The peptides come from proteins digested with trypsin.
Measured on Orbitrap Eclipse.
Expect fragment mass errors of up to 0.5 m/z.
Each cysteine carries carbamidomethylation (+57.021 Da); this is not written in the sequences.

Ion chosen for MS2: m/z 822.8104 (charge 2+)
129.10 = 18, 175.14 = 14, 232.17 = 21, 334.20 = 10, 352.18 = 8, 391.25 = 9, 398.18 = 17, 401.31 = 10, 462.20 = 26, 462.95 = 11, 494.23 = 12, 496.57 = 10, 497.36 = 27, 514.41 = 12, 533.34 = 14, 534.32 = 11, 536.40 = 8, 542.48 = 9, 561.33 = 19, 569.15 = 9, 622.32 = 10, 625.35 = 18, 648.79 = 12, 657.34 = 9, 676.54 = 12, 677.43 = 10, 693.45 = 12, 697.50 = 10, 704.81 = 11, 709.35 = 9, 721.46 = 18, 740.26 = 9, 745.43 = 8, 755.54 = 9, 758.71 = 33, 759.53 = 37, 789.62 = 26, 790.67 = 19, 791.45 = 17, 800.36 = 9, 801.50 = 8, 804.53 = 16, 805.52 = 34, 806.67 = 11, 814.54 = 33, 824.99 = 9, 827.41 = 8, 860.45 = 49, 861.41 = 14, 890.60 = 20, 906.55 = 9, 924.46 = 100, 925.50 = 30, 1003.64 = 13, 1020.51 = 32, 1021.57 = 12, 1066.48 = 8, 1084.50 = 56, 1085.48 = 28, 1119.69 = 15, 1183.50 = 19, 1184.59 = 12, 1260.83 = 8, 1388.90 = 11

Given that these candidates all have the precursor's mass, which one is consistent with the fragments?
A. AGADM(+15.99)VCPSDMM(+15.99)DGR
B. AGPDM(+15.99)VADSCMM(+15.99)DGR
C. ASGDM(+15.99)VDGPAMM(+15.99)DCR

Answer: A, AGADM(+15.99)VCPSDMM(+15.99)DGR.

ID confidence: probable, 90%
Competing matches: AGADM(+15.99)VCPSDM(+15.99)MDGR (outside chance, 10%)
Fragment ions (best match):
175.14 → y1 +R
232.17 → y2 +G
494.23 → y4 +M(+15.99)D
625.35 → y5 +M
740.26 → y6 +D
827.41 → y7 +S
924.46 → y8 +P
1084.50 → y9 +C
1183.50 → y10 +V
758.71 → y13(2+) +ADM(+15.99)
129.10 → b2 +AG
462.20 → b5 +ADM(+15.99)
561.33 → b6 +V
721.46 → b7 +C
1020.51 → b10 +PSD
1066.48 → y9-18
800.36 → b8-18
533.34 → a6
925.50 → y8 13C
1021.57 → b10 13C
1085.48 → y9 13C
1184.59 → y10 13C